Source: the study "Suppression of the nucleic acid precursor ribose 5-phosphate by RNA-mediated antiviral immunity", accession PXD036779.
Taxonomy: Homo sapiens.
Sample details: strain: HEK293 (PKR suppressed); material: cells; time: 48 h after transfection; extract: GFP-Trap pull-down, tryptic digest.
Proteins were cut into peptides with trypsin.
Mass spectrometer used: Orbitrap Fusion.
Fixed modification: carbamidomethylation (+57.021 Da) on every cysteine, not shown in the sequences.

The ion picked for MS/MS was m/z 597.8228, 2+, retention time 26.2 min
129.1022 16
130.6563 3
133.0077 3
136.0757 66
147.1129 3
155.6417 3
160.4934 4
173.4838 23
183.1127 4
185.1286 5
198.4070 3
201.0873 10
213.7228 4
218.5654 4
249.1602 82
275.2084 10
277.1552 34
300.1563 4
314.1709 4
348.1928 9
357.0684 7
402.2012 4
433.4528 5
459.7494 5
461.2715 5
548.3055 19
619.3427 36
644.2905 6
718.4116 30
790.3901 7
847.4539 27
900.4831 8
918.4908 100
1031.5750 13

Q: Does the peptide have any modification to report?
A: No.

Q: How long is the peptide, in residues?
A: 11 residues.

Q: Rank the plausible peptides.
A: YLAEVASGEKK - almost certain, 99%

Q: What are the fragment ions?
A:
- 147.1129: y1
- 275.2084: y2
- 461.2715: y4
- 548.3055: y5
- 619.3427: y6
- 718.4116: y7
- 847.4539: y8
- 918.4908: y9
- 459.7494: y9 2+
- 1031.5750: y10
- 277.1552: b2
- 348.1928: b3
- 129.1022: y1-H2O
- 900.4831: y9-H2O
- 249.1602: a2
- 185.1286: int LA
- 201.0873: int AE
- 300.1563: int AEV
- 314.1709: int LAE
- 402.2012: int SGEK
- 136.0757: Y immonium

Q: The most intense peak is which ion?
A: That's y9 at m/z 918.4908, in other words the last 9 residues (AEVASGEKK), charge 1+.

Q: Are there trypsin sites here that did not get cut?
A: missed=1; after K10.